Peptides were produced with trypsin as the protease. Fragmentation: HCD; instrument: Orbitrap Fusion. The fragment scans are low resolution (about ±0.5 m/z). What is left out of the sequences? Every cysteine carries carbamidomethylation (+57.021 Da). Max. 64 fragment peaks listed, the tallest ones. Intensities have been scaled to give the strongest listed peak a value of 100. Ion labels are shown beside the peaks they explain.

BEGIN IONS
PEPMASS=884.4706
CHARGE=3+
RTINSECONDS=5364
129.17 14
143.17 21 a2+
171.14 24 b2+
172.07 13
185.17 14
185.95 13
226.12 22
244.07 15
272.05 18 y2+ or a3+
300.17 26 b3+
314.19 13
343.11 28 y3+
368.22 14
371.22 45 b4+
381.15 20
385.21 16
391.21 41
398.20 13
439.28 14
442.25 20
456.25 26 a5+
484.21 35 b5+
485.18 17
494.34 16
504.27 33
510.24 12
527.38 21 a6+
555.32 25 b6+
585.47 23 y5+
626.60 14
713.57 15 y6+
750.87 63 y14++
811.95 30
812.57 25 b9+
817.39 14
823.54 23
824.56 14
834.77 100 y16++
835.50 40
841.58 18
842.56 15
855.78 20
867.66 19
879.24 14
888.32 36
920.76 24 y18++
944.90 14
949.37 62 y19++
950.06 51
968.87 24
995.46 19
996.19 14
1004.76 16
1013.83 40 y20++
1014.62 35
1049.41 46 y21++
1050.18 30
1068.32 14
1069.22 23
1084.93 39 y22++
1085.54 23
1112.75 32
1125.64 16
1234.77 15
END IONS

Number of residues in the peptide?
Number of residues: 27.

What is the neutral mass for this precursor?
2650.390 Da, which is the difference m/z − 1.00728 multiplied by 3.

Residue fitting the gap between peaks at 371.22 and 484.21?
The spacing comes out at 112.99. That corresponds to leucine or isoleucine (L/I), residue mass 113.08.

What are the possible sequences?
* AVEALAAEGATPASSLEDLAAKLEAPR	very strong, 99%

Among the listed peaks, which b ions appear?
b2, b3, b4, b5, b6 and b9.

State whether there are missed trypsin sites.
The chain stayed uncut after K22, which makes 1.

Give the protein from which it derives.
Decarboxylating 6-phosphogluconate dehydrogenase (gnd, A0AAX3WGV5), residues 35 to 61.